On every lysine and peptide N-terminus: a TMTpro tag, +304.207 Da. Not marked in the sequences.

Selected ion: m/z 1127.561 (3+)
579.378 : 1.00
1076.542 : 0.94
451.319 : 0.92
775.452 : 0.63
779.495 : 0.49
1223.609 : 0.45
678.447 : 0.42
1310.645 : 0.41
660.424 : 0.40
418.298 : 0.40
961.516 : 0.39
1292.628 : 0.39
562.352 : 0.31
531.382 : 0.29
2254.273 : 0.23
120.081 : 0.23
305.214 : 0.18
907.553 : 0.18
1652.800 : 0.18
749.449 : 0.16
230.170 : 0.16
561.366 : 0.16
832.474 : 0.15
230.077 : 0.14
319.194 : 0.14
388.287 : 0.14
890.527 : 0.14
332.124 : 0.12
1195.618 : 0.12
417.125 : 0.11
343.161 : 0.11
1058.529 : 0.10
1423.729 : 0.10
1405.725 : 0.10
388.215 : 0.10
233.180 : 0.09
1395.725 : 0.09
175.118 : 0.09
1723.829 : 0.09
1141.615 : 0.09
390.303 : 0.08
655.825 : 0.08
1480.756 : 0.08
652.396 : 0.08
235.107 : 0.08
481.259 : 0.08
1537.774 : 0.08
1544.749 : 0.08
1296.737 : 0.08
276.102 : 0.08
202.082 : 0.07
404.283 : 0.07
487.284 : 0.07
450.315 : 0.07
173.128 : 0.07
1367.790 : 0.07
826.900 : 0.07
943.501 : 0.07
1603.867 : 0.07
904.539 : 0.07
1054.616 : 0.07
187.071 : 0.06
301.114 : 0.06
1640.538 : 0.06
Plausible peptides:
1) LLEDGEDFSLNDALDSSNSM(+15.99)QTVQK (confident)
PTMs: oxidation on M20
Elemental formula: C130[13C]14H232N32[15N]4O54S
Matched intensity: 82%
Source protein: Keratin, type I cytoskeletal 18 (Krt18, P05784)
Location: 376-400
Protein's organism: Mus musculus
Neutral mass: 3379.661 Da
Residues whose order the peaks leave open: D15-N18, S19-M20
Matched peaks:
579.378: y2
1076.542: b7
451.319: y1
775.452: b4
779.495: y4
1223.609: b8
678.447: y3
1310.645: b9
660.424: b3
418.298: b1
961.516: b6
1292.628: b9-H2O
562.352: y2-NH3
531.382: b2
120.081: F immonium
305.214: tag ion
907.553: y5
1652.800: b12
561.366: y2-H2O
832.474: b5
230.077: internal ND
890.527: y5-NH3
1195.618: a8
417.125: internal DGED
343.161: internal LND
1058.529: b7-H2O
1423.729: b10
1405.725: b10-H2O
1395.725: a10
1723.829: b13
1141.615: y7
390.303: a1
1480.756: y11-CH4SO
235.107: internal FS
1537.774: b11
1544.749: y11
276.102: internal M(+15.99)Q
202.082: internal SN
943.501: b6-H2O
187.071: internal GE
301.114: internal NDA

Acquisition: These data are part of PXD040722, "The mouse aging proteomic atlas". Species of origin: Mus musculus. Experimental condition: strain: C57BL/6J; genotype: wild type; mixed in run: ages 6, 15, 24 and 30 months. Enzyme: trypsin. The measurements were made on Orbitrap Fusion Lumos.